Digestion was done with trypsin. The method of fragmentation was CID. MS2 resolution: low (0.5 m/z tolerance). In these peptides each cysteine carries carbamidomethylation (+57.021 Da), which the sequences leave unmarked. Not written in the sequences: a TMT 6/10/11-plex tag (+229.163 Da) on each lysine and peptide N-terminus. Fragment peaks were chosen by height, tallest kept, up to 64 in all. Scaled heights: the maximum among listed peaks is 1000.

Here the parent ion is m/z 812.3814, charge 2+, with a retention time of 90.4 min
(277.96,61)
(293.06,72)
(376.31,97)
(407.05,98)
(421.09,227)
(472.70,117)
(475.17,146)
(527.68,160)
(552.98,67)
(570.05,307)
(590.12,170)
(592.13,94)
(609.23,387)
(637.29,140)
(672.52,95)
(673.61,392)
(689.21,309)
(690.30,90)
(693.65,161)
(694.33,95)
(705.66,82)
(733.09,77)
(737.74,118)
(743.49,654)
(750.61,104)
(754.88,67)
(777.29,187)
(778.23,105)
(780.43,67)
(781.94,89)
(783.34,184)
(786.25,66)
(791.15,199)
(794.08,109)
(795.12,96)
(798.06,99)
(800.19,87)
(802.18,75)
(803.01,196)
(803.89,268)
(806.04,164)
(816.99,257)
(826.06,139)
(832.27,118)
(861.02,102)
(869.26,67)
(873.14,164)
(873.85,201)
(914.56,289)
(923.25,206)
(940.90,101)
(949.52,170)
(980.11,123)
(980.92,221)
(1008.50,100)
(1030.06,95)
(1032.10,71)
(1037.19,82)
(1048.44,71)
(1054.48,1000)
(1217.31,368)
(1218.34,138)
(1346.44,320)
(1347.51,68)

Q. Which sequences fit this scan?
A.
- SFQYADIYEQM (confident, 99%)

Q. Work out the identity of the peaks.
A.
* 277.96 = y(2)+
* 407.05 = y(3)+
* 552.98 = y(4)-NH3+
* 570.05 = y(4)+
* 592.13 = b(3)+
* 798.06 = y(6)+
* 869.26 = y(7)+
* 923.25 = b(6)-H2O+
* 1032.10 = y(8)+
* 1054.48 = b(7)+
* 1217.31 = b(8)+
* 1218.34 = b(8)+ M+1
* 1346.44 = b(9)+
* 1347.51 = b(9)+ M+1

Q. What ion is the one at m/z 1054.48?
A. m/z 1054.48: b(7)+, the first 7 residues (SFQYADI), charge 1+.

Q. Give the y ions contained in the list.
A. y2, y3, y4, y6, y7 and y8.

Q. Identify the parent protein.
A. Microtubule-associated protein 1A (Map1a, Q9QYR6), residues 1935 to 1945.